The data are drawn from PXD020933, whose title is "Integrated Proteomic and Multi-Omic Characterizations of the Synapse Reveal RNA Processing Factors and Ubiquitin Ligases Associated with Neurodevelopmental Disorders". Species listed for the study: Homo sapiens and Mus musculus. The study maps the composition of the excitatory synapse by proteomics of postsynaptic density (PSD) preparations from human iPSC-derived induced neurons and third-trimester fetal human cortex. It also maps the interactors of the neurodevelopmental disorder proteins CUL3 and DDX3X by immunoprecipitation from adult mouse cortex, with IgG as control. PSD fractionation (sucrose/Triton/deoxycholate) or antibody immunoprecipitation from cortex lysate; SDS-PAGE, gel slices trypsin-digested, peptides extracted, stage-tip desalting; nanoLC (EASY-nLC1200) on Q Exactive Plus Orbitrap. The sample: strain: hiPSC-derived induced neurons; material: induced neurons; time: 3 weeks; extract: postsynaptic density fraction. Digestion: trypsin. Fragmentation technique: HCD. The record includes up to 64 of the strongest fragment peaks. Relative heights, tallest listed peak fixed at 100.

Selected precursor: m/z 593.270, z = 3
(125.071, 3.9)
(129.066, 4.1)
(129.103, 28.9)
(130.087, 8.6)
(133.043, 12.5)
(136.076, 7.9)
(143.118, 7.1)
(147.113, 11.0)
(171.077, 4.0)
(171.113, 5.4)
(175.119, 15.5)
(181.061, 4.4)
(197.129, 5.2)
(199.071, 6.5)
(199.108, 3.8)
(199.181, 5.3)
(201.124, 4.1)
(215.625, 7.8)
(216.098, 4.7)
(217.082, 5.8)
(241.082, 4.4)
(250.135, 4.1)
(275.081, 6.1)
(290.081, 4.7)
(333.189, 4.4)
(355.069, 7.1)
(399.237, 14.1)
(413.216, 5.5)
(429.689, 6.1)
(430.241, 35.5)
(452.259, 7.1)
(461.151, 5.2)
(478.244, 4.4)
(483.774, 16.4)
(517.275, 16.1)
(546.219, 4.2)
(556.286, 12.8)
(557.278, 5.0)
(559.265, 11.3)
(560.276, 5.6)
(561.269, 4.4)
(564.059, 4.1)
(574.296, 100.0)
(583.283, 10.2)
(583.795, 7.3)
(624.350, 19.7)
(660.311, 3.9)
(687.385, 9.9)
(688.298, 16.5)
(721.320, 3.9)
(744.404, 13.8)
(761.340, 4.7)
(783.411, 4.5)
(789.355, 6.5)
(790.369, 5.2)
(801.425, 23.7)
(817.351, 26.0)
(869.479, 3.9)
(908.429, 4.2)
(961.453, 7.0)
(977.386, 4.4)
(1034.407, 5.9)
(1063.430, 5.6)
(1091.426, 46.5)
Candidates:
* RLEC[Carbamidomethyl]EEC[Carbamidomethyl]GGLGSPTGR 0.99
PTMs: carbamidomethylation on C4 and carbamidomethylation on C7; Chemical formula: C69H116N24O27S2; Calculated monoisotopic mass: 1776.7883 Da; Explained intensity: 63%; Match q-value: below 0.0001; Source protein: Proto-oncogene tyrosine-protein kinase receptor Ret (RET, P07949); Protein positions: 525-540
Ion assignments: C(cam) immonium = 133.043, GL-CO internal = 143.118, GL internal = 171.113, y1 = 175.119, PT internal = 199.108, y4^2 = 215.625, y5-H2O^2 = 250.135, C[Carbamidomethyl]GG internal = 275.081, EC[Carbamidomethyl] internal = 290.081, y3 = 333.189, b3 = 399.237, y4-NH3 = 413.216, y4 = 430.241, y5 = 517.275, b9^2 = 546.219, y6-H2O = 556.286, b4 = 559.265, y6 = 574.296, y7 = 687.385, y8 = 744.404, y9-H2O = 783.411, a6 = 789.355, y9 = 801.425, b6 = 817.351, y10 = 961.453, b7 = 977.386, b8 = 1034.407, a9 = 1063.430, b9 = 1091.426